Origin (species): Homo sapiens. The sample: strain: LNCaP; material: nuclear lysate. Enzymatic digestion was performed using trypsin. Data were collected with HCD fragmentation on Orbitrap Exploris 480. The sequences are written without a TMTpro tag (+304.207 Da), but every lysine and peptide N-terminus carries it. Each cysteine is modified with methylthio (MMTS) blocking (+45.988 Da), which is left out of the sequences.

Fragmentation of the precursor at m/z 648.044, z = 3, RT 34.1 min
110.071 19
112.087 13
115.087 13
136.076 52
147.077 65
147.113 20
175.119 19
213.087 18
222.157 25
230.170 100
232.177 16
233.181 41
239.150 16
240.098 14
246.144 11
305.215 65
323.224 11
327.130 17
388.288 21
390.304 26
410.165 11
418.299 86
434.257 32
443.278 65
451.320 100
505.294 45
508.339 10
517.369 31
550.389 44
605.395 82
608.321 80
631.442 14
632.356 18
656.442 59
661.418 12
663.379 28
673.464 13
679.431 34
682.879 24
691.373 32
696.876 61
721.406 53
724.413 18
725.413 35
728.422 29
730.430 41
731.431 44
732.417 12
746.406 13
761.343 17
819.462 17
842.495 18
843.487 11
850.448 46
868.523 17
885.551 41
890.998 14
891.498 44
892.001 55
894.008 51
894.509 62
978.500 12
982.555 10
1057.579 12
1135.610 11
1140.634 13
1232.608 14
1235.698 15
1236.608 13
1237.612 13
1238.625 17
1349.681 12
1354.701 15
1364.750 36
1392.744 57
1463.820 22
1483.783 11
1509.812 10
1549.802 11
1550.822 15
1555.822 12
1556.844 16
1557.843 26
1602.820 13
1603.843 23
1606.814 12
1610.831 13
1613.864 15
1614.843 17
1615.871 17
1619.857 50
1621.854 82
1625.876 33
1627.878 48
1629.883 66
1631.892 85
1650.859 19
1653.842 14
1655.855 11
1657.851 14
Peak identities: y1 = 451.320, y2 = 550.389, y3 = 679.431, y4 = 842.495, y6 = 1057.579, b1 = 418.299, b2 = 517.369, b3 = 673.464, b5 = 885.551, b5++ = 443.278, b8++ = 632.356, b9 = 1392.744, b9++ = 696.876, b10++ = 746.406, y3-H2O = 661.418, b3-NH3 = 656.442, b5-NH3 = 868.523, a1 = 390.304, a9 = 1364.750, int(PDN) = 327.130, imm. R-NH3 = 112.087, imm. Y = 136.076, tag ion = 305.215
Best match: IVRPDNTYEVK (almost certain, 99%)
Formula: C75[13C]14H146N18[15N]4O25; Theoretical neutral mass: 1941.1181 Da; Matched intensity: 30%; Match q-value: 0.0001; Protein: Calreticulin (CALR, P27797); Protein positions: 175-185; Taxon: Homo sapiens; Measured neutral mass: 1941.110 Da